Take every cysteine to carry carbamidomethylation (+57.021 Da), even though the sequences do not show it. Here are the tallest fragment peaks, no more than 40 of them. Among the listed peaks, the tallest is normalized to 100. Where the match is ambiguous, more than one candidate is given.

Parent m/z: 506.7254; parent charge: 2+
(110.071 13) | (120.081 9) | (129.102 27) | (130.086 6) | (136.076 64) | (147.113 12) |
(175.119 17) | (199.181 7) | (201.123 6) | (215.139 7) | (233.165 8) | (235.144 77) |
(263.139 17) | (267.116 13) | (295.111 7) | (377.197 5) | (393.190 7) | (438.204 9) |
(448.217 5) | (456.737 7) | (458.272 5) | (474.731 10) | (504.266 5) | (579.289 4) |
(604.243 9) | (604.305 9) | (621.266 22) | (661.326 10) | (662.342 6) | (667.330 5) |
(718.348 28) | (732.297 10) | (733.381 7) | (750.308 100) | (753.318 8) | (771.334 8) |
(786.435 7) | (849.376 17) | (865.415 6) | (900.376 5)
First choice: YVEDEMAR
Assignment confidence: confident, 99%
Other possibilities: nothing close
Mods: none; Elemental formula: C42H65N11O16S; Precursor error: +3.1 ppm; Matched intensity: 56%; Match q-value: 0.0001; Precursor neutral mass: 1011.436 Da; Order taken from the database: D4-E5, M6-A7
Ion assignments: {"y6": 750.31, "a2": 235.14, "Imm-Y": 136.08, "y5": 621.27, "y1": 175.12, "b2": 263.14, "y7": 849.38, "y6-H2O": 732.30, "y5-NH3": 604.24, "y3": 377.20}

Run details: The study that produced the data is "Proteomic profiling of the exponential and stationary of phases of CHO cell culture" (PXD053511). The sample was obtained from Cricetulus griseus. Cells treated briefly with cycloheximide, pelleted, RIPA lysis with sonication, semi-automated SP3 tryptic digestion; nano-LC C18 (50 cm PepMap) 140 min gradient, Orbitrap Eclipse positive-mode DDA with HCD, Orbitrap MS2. The sample: strain: CHO-K1GS (non-antibody producing); material: cell pellet; medium: CD FortiCHO with 4 mM L-glutamine; treatment: cycloheximide before harvest; dose: 100 µg/ml for 5 min; time: 96 h (exponential phase). Cleavage enzyme: trypsin. For these measurements the instrument was Orbitrap Eclipse and fragmentation was done by HCD.